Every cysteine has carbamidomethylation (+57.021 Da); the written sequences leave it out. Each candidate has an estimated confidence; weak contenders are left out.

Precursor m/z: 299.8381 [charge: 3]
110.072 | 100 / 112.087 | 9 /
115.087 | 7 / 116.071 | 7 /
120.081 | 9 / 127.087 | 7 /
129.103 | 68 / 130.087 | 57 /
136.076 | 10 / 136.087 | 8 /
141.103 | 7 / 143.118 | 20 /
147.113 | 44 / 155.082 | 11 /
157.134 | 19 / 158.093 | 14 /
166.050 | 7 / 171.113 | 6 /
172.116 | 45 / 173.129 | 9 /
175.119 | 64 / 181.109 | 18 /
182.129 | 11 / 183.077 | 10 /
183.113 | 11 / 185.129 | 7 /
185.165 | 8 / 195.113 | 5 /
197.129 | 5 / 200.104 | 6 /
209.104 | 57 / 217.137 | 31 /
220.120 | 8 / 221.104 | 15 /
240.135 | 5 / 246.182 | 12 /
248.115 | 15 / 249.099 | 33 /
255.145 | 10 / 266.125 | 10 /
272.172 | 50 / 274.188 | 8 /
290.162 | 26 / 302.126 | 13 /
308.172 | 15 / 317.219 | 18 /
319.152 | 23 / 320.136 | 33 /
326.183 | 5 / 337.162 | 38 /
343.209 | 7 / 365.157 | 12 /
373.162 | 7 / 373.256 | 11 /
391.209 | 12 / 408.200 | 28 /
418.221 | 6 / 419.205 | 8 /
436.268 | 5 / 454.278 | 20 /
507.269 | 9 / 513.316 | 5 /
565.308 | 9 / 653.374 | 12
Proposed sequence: MLAQHAVK, high
Theoretical neutral mass: 896.4902 Da
Precursor error: +2.5 ppm
Species: Mus musculus
Measured neutral mass: 896.492 Da
Fragment annotation:
imm H 110.072
y1-H2O 129.103
y1-NH3 130.087
y1 147.113
a2 217.137
y2 246.182
internal HAV 308.172
y3 317.219
internal AQH 337.162
internal AQHA 408.200
y4-H2O 436.268
y4 454.278
y5-NH3 565.308
y6 653.374

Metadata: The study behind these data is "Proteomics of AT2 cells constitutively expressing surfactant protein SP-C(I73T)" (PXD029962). Source organism: Mus musculus. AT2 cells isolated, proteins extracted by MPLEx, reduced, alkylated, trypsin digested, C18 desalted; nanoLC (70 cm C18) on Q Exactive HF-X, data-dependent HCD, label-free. Recorded for this sample: strain: C57BL/6J; material: isolated lung alveolar type 2 cells; genotype: wild type (WT/CreERT). Digestion enzyme: trypsin. Fragmentation used: HCD.